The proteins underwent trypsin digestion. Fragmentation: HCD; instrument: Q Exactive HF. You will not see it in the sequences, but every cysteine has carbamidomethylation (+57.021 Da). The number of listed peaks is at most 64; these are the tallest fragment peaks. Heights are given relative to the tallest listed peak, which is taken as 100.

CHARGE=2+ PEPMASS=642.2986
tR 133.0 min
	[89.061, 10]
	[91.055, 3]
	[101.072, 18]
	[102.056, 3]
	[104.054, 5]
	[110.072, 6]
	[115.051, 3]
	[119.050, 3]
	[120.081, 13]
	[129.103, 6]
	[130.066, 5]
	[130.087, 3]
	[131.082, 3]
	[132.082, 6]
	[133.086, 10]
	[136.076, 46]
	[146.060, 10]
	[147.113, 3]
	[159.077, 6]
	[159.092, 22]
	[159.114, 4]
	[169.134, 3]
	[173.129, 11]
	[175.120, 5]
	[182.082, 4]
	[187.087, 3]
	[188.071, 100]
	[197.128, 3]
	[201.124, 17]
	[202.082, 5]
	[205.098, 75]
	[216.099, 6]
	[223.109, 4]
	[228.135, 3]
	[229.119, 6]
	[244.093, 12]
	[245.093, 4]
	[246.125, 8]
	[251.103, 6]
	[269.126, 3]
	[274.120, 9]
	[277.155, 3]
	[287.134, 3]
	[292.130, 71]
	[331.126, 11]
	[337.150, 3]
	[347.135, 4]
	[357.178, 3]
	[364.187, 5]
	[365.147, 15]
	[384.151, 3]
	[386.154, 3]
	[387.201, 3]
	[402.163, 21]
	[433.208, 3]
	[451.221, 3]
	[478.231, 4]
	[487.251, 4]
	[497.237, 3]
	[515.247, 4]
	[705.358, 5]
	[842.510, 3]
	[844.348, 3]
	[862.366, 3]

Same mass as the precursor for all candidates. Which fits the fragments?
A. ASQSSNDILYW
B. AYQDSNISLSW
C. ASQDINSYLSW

(C)

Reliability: confident, 99%
Assigned peaks: 205.098 -> y1, 292.130 -> y2, 159.077 -> b2, 287.134 -> b3, 402.163 -> b4, 515.247 -> b5, 187.087 -> y1-H2O, 274.120 -> y2-H2O, 387.201 -> y3-H2O, 269.126 -> b3-H2O, 384.151 -> b4-H2O, 497.237 -> b5-H2O, 862.366 -> b8-NH3, 131.082 -> a2, 487.251 -> a5, 173.129 -> internal-LS-CO, 201.124 -> internal-LS, 202.082 -> internal-NS, 216.099 -> internal-SQ, 223.109 -> internal-SY-CO, 228.135 -> internal-IN, 229.119 -> internal-DI, 244.093 -> internal-QD, 251.103 -> internal-SY, 277.155 -> internal-YL, 331.126 -> internal-SQD, 347.135 -> internal-NSY-H2O, 357.178 -> internal-QDI, 364.187 -> internal-SYL, 365.147 -> internal-NSY, 451.221 -> internal-SYLS, 478.231 -> internal-INSY, 101.072 -> Imm-Q, 136.076 -> Imm-Y, 159.092 -> Imm-W